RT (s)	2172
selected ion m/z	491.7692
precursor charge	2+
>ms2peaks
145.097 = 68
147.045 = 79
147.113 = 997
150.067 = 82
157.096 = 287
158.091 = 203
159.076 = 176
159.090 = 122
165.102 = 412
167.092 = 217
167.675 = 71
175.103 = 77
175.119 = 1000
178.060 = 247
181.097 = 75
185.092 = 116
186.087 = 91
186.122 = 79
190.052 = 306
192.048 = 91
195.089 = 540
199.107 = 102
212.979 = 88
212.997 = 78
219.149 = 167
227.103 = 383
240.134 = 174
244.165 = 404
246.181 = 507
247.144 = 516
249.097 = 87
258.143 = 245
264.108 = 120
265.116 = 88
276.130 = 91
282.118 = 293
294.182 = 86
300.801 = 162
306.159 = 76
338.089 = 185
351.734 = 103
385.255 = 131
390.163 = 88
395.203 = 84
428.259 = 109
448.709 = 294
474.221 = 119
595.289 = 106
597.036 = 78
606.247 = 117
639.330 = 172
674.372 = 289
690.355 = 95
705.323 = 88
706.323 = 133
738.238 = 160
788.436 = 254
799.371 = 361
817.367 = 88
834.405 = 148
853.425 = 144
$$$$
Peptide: GHSIAELQK [0.95]
Elemental formula: C42H71N13O14 | Calculated monoisotopic mass: 981.5243 Da | Bond coverage: 5 of 8 | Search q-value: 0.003 | Protein match: Distal membrane-arm assembly complex protein 2 (Dmac2, Q5I0I4) | Organism: Rattus norvegicus
Fragment matches: y1 147.113, b2 195.089, b3 282.118, y7 788.436, y2-NH3 258.143, a2 167.092, b3-H2O 264.108, b6 595.289, b7-H2O 690.355, b4 395.203

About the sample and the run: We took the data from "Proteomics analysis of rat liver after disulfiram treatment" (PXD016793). The material is from Rattus norvegicus. Experimental condition: strain: Sprague-Dawley; material: liver; treatment: disulfiram; dose: 100 mg/kg body weight; medium: standard diet; time: 12 weeks. Proteolysis: trypsin. Mass spectrometer Q Exactive, fragmentation HCD.